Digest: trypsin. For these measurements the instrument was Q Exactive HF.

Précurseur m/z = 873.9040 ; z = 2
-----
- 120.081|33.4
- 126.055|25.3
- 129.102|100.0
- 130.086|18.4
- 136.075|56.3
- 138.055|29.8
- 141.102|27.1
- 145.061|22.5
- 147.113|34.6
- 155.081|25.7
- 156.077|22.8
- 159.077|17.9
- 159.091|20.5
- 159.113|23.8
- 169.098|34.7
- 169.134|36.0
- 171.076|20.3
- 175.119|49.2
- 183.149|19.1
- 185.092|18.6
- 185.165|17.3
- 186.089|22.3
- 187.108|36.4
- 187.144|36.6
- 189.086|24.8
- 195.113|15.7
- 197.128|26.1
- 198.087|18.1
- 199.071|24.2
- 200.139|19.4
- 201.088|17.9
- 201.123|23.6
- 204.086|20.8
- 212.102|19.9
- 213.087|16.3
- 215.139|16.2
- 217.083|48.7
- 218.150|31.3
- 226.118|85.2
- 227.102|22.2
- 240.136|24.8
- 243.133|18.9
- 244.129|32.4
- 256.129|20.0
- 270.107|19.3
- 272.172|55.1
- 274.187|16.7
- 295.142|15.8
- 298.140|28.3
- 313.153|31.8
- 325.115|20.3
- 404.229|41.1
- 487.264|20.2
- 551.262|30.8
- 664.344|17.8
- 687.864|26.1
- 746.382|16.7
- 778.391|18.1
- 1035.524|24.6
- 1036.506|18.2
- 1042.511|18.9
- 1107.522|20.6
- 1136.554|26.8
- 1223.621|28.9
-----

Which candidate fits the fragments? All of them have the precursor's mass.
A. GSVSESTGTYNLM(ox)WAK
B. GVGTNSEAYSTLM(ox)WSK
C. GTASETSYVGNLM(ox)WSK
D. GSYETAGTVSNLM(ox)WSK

The answer is A. b and y ions matched in the spectrum: 9 for A, 1 for B, 2 for C and 2 for D.

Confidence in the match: 0.99
Explained peaks:
y1: 147.113
y2: 218.150
y3: 404.229
y4: 551.262
y5: 664.344
y6: 778.391
y8: 1042.511
b2: 145.061
b3: 244.129
y1-H2O: 129.102
y1-NH3: 130.086
y2-H2O: 200.139
y2-NH3: 201.123
y4-CH4SO: 487.264
y9-CH4SO: 1035.524
b3-H2O: 226.118
b4-H2O: 313.153
immonium Y: 136.075
immonium W: 159.091